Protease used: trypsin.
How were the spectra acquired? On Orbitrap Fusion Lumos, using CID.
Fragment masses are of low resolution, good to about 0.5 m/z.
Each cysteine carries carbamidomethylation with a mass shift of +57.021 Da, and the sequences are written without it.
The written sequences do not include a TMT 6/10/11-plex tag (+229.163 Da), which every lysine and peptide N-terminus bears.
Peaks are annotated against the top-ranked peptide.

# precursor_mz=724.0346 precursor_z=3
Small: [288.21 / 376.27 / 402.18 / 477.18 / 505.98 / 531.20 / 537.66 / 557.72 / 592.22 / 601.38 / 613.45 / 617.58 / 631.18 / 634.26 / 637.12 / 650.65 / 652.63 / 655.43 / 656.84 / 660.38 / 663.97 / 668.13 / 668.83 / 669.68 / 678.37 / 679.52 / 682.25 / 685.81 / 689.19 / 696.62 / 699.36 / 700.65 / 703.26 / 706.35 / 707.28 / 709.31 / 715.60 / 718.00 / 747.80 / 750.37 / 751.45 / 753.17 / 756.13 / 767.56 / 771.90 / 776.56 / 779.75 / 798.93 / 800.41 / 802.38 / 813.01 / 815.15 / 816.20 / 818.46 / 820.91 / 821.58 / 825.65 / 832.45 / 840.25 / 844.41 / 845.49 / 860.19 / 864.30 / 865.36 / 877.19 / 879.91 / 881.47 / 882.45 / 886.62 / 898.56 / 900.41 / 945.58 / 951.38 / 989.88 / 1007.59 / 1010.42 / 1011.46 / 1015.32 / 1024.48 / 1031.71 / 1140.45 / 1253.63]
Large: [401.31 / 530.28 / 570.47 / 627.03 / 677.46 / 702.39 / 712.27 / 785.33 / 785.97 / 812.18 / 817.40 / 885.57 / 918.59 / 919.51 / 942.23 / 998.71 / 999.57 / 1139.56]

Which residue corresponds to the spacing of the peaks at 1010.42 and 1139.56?
A gap of 129.14 fits glutamate (E), residue mass 129.04.

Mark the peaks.
y2 +IR: 288.21
y3 +I: 401.31
y4 +E: 530.28
y5 +A: 601.38
y6 +T: 702.39
y7 +D: 817.40
y8 +T: 918.59
y9 +L: 1031.71
b5: 750.37
b6 +M: 881.47
b7 +E: 1010.42
b8 +E: 1139.56
b8++: 570.47
b9++ +L: 627.03
b10++ +T: 677.46
b12++ +DT: 785.33
b13++ +A: 820.91
b14++ +E: 885.57
b16++ +II: 998.71
y7-NH3: 800.41
b12-H2O++: 776.56
b13-H2O++: 812.18
b15++ or y16++: 942.23
y4 13C: 531.20
y6 13C: 703.26
y7 13C: 818.46
b6 13C: 882.45
b7 13C: 1011.46
b8 13C: 1140.45

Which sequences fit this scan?
GQSTFMEELTDTAEIIR
Conf.: 0.99